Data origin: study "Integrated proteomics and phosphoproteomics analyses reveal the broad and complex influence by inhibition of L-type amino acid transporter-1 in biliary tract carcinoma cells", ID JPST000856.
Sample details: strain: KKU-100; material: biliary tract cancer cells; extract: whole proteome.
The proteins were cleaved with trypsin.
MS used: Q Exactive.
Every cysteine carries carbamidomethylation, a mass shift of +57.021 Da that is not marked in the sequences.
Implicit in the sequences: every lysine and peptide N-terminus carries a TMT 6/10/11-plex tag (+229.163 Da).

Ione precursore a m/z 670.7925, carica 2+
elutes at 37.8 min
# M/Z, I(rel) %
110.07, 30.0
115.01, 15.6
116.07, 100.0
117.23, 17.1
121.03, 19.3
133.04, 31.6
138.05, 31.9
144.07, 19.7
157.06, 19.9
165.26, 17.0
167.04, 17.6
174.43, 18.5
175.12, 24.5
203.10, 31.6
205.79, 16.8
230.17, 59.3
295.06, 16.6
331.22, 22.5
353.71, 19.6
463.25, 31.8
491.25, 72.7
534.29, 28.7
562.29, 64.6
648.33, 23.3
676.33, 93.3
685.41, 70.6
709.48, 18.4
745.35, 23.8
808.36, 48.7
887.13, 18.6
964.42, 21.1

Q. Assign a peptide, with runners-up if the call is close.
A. TCANCQSSSP (firm, 99%)

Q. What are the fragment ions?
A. {"y1": 116.07, "imm. C(cam)": 133.04, "y2": 203.10, "whole tag": 230.17, "b1": 331.22, "a2": 463.25, "b2": 491.25, "a3": 534.29, "b3": 562.29, "a4": 648.33, "b4": 676.33, "b6": 964.42}

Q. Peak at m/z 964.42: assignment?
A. You are looking at b6 at m/z 964.42, which corresponds to the first 6 residues (TCANCQ), charge 1+.

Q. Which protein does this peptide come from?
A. Probable proton-coupled zinc antiporter SLC30A4 (SLC30A4, O14863), residues 420 to 429.